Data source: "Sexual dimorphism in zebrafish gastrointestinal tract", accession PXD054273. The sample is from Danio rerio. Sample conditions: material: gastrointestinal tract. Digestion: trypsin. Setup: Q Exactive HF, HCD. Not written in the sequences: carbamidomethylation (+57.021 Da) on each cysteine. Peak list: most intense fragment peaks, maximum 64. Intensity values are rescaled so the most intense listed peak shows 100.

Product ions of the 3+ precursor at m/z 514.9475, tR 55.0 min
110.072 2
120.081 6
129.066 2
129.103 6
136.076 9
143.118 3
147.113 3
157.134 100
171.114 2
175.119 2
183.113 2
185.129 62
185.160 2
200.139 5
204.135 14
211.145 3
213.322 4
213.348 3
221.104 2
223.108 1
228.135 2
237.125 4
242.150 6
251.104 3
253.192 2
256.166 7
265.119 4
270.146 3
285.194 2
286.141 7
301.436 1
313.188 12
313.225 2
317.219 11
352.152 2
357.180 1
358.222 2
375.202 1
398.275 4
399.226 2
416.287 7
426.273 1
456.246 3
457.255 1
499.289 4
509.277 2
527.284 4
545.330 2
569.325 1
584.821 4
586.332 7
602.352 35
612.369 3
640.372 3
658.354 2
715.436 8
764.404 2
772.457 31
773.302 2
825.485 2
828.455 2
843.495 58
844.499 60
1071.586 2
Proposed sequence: NLFPDKEIPNSLR (confidence 0.90)
Mods: none
Calculated monoisotopic mass: 1541.8202 Da
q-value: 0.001
Peak assignments: 120.081 is immonium F, 175.119 is y1, 200.139 is a2, 228.135 is b2, 375.202 is b3, 509.277 is precursor-NH3^3+, 527.284 is y9-H2O^2+, 584.821 is y10^2+, 586.332 is y5, 658.354 is y11^2+, 828.455 is y7, 1071.586 is y9